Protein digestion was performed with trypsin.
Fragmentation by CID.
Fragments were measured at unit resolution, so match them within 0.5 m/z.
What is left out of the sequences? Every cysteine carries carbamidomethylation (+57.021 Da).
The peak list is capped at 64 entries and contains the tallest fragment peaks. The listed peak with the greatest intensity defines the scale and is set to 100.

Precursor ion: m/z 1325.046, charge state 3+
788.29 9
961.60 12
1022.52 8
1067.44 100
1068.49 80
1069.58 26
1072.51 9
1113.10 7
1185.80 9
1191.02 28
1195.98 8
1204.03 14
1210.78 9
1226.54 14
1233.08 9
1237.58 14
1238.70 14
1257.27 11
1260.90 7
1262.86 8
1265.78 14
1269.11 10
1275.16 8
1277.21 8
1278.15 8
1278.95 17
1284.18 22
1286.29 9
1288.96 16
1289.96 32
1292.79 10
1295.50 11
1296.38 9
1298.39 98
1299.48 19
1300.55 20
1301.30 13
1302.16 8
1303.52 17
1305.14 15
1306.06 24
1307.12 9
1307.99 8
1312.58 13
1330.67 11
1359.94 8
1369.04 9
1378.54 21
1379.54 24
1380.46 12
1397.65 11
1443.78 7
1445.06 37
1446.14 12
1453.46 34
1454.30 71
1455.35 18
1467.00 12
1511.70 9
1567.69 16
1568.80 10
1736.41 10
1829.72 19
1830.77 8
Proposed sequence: FYTDPVEAVKDIPNGATLLVGGFGLCGIPENLIGALLK as its M+1 isotope (confidence 35%)
Measured neutral mass: 3972.116 Da (M+1 peak)
Fragment assignments: {"1022.52": "b9", "1067.44": "y10", "1068.49": "y10 isotope", "1072.51": "b20++", "1237.58": "y12", "1378.54": "b12", "1379.54": "y13-H2O", "1380.46": "y13-H2O isotope", "1397.65": "y13", "1453.46": "b28++", "1567.69": "y15", "1568.80": "y15 isotope", "1736.41": "b33++"}